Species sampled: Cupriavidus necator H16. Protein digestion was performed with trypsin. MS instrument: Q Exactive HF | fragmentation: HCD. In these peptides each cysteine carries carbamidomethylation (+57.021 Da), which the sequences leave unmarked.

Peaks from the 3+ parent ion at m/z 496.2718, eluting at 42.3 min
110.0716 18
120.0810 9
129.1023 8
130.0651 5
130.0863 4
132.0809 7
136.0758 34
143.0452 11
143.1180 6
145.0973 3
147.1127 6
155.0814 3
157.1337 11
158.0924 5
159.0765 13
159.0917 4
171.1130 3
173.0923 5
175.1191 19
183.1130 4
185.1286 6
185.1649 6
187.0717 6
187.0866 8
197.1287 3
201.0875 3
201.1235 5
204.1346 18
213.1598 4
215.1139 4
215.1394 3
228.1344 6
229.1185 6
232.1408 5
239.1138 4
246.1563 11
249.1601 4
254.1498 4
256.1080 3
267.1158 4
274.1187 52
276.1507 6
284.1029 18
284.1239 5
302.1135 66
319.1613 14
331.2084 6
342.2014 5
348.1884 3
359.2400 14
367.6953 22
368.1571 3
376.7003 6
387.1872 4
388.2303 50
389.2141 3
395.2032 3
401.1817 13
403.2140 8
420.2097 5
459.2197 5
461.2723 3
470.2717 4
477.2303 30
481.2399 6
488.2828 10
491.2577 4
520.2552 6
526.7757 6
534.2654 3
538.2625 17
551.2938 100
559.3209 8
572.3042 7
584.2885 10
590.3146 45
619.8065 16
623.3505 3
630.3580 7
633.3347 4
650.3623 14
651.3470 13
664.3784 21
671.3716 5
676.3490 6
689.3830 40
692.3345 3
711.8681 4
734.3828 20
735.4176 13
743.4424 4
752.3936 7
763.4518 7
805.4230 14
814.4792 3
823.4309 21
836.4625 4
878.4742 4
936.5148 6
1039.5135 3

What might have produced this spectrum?
HTEIGLTAIYGVGR
Estimated confidence: high

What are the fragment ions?
175.12 is y1; 232.14 is y2; 331.21 is y3; 388.23 is y4; 551.29 is y5; 276.15 is y5 2+; 664.38 is y6; 735.42 is y7; 836.46 is y8; 239.11 is b2; 368.16 is b3; 481.24 is b4; 538.26 is b5; 651.35 is b6; 752.39 is b7; 376.70 is b7 2+; 823.43 is b8; 936.51 is b9; 158.09 is y1-NH3; 215.11 is y2-NH3; 534.27 is y5-NH3; 520.26 is b5-H2O; 633.33 is b6-H2O; 734.38 is b7-H2O; 367.70 is b7-H2O 2+; 805.42 is b8-H2O; 403.21 is b8-H2O 2+; 623.35 is a6; 143.12 is IG-CO internal; 145.10 is TA-CO internal; 155.08 is TA-H2O internal; 157.13 is AI-CO internal; 171.11 is IG internal; 173.09 is TA internal; 185.13 is AI internal; 197.13 is LT-H2O internal; 215.14 is LT internal; 110.07 is imm(H); 136.08 is imm(Y)